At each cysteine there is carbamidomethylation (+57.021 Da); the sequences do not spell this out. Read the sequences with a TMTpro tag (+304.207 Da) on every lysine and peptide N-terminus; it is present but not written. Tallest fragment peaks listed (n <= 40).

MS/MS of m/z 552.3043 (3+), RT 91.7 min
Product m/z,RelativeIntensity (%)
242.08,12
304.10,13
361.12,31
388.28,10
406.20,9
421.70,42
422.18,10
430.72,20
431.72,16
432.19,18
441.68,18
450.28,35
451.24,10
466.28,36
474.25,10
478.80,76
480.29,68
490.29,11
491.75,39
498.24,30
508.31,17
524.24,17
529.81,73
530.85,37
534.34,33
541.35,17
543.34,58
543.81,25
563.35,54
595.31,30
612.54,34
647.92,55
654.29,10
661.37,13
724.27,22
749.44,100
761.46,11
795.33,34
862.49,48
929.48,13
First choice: LLETVAEYAGER
Match probability: 90%
Modifications: only the fixed ones
Monoisotopic mass: 1653.8898 Da
Explained intensity: 28%
Bonds covered: 8 of 11
Protein: Signal transduction response regulator (KY5_2257c, A0A291Q709)
Location: 651-662
Organism: Streptomyces formicae
Neutral mass: 1653.891 Da
Stretches of unproven order: L1-E3, E11-R12
Peak annotations: y2 at 304.10, y3 at 361.12, b5^2+ at 430.72, y4 at 432.19, b6^2+ at 466.28, y9^2+ at 498.24, y5 at 595.31, b8^2+ at 612.54, b9^2+ at 647.92, y6 at 724.27, b4 at 761.46, y7 at 795.33

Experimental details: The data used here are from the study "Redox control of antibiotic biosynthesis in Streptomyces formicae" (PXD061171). The material is from Streptomyces formicae. Biomass from SFM agar (5 days, cellophane) lysed in SDS, chloroform/methanol precipitation, trypsin digestion in SDC, TMT16plex labelling, pooled, high-pH reversed-phase fractionation, LC-MS/MS on Orbitrap Eclipse. Cleavage enzyme: trypsin. Instrument used: Orbitrap Eclipse. Fragmentation used: CID. The fragment scans are low resolution (about ±0.5 m/z).